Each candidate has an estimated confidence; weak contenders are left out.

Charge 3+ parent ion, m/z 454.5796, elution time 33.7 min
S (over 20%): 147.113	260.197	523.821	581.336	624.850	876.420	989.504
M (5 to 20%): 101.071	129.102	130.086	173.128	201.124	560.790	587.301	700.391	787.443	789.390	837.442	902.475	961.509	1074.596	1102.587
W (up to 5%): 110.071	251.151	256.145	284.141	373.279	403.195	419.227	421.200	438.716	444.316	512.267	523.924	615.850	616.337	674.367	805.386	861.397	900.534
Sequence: GALPWHLPDDLK, probability 99%
Modifications: none | Calculated monoisotopic mass: 1360.7139 Da | Error: +2.2 ppm | Intensity explained: 32% | Protein's organism: Akkermansia muciniphila | Precursor neutral mass: 1360.717 Da | Residues the ladder does not order: G1-L3, P8-D10
Peak annotations: 101.071: a2, 110.071: immonium H, 129.102: y1-H2O, 130.086: y1-NH3, 147.113: y1, 260.197: y2, 419.227: y7++, 421.200: internal PWH, 512.267: y8++, 560.790: y9++, 587.301: y5, 700.391: y6, 837.442: y7, 1102.587: y9-H2O

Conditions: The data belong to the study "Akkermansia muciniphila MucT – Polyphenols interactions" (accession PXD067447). This sample is of Akkermansia muciniphila ATCC BAA-835 origin. Recorded for this sample: strain: MucT (ATCC BAA-835); material: cells; medium: basal medium; treatment: vehicle control; time: 12 h. The proteins were cleaved with trypsin. Run on Orbitrap Exploris 480, fragmented with HCD.